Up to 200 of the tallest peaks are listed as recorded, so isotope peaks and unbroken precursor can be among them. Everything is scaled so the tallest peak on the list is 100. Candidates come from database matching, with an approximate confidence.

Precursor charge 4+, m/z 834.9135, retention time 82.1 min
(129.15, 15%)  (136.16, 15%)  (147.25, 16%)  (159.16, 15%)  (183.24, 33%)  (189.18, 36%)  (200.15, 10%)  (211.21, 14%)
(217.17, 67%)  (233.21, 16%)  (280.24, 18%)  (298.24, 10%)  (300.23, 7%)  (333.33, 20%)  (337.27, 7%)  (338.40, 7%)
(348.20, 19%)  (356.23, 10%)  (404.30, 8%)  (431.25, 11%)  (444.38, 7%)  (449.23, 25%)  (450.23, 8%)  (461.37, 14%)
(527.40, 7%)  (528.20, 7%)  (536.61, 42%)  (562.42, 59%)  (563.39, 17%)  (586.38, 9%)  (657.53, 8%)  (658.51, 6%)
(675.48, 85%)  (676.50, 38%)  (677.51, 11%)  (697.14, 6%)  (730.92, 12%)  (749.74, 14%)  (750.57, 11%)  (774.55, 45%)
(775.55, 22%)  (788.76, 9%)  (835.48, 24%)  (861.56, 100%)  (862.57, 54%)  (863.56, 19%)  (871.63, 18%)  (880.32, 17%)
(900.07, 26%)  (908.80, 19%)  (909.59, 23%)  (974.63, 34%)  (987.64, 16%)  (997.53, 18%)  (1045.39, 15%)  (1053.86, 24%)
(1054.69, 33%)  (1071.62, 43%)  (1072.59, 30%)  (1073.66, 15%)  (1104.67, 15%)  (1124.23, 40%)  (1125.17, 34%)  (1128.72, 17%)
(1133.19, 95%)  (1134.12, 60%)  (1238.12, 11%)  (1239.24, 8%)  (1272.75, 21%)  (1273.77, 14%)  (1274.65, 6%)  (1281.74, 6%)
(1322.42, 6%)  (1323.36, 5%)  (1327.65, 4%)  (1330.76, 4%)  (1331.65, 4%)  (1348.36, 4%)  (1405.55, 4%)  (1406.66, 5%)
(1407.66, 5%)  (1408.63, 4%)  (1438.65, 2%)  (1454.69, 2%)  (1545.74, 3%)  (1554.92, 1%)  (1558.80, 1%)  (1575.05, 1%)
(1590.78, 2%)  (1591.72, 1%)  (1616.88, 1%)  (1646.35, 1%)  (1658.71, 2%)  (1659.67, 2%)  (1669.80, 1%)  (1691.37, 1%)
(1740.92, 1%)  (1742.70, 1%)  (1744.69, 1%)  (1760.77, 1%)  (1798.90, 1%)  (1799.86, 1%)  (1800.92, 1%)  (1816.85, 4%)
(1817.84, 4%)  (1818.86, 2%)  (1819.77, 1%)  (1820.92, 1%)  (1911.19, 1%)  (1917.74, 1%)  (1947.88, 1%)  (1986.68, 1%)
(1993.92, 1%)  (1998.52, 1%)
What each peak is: 129.15 y1-H2O+, 147.25 y1+, 189.18 a2+, 200.15 b2-NH3+, 217.17 b2+, 333.33 y3+, 348.20 b3+, 431.25 b4-H2O+, 444.38 y4-NH3+, 449.23 b4+, 450.23 b4+ isotope, 461.37 y4+, 528.20 b5-H2O+, 536.61 y10++, 562.42 y5+, 563.39 y5+ isotope, 657.53 y6-H2O+, 675.48 y6+, 676.50 y6+ isotope, 774.55 y7+, 775.55 y7+ isotope, 861.56 y8+, 862.57 y8+ isotope, 974.63 y9+, 1071.62 y10+, 1072.59 y10+ isotope, 1104.67 b18++, 1124.23 b19-H2O++, 1128.72 y11+, 1133.19 b19++, 1238.12 b21++, 1272.75 b22-H2O++, 1281.74 b22++, 1545.74 b27++
Proposed sequence: SEMTPEELQKREEEEFNTGPLSVLTQSVK isolated at M+1, 0.90
Modified residues: none | Formula: C142H231N37O53S | Calculated monoisotopic mass: 3334.6239 Da | Species: Homo sapiens

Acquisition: Organism: Homo sapiens. Conditions of this sample: strain: HEK; material: cell lysate; extract: GFP-Trap immunoprecipitation, on-bead trypsin/LysC digest; time: 2 days after transfection. The digesting enzyme was trypsin. How were the spectra acquired? On Orbitrap Fusion, using HCD. Fragment masses are of low resolution, good to about 0.5 m/z.